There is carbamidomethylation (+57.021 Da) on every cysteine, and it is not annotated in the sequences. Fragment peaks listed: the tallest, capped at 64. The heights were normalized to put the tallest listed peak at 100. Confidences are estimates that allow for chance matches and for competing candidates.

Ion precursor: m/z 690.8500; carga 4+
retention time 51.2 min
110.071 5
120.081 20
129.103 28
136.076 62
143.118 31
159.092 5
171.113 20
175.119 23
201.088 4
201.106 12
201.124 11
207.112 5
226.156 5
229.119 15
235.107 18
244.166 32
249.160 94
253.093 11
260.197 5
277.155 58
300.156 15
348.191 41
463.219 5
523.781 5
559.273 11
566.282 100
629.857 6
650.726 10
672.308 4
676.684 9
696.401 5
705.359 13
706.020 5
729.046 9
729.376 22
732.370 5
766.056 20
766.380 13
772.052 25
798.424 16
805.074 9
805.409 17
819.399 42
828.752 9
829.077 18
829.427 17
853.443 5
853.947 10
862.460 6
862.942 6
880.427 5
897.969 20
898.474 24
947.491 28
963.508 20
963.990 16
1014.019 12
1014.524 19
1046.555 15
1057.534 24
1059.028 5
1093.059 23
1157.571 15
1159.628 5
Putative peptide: IYAVEASTMAQHAEVLVKSNNLTDR, 90%
Molecular formula: C118H194N34O40S
Precursor error: -7.4 ppm
Intensity explained: 69%
Bond coverage: 17 of 24
Protein: Histone-arginine methyltransferase CARM1 (CARM1, Q86X55)
Organism: Homo sapiens
Observed mass: 2759.371 Da
Assigned peaks:
110.071 5 immonium H
120.081 20 ?
129.103 28 ?
136.076 62 immonium Y
143.118 31 AV-CO internal
159.092 5 ?
171.113 20 AV internal
175.119 23 y1
201.088 4 EA internal
201.106 12 ?
201.124 11 VE-CO internal
207.112 5 YA-CO internal
226.156 5 ?
229.119 15 VE internal
235.107 18 YA internal
244.166 32 ?
249.160 94 a2
253.093 11 ?
260.197 5 ?
277.155 58 b2
300.156 15 AVE internal
348.191 41 b3
463.219 5 YAVE internal
523.781 5 y9++
559.273 11 ?
566.282 100 ?
629.857 6 y11++
650.726 10 ?
672.308 4 ?
676.684 9 ?
696.401 5 ?
705.359 13 y19+++
706.020 5 ?
729.046 9 y20+++
729.376 22 y20+++ M+1
732.370 5 y6
766.056 20 ?
766.380 13 ?
772.052 25 y21+++
798.424 16 y14++
805.074 9 y22+++
805.409 17 y22+++ M+1
819.399 42 y7
828.752 9 y23+++
829.077 18 ?
829.427 17 ?
853.443 5 y15-H2O++
853.947 10 y15-NH3++
862.460 6 y15++
862.942 6 ?
880.427 5 ?
897.969 20 y16++
898.474 24 y16++ M+1
947.491 28 y8
963.508 20 y17++
963.990 16 ?
1014.019 12 y18++
1014.524 19 y18++ M+1
1046.555 15 y9
1057.534 24 y19++
1059.028 5 ?
1093.059 23 y20++
1157.571 15 y21++
1159.628 5 y10

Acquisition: Origin (species): Homo sapiens. Proteolytic enzyme: trypsin. Ion dissociation was performed by HCD.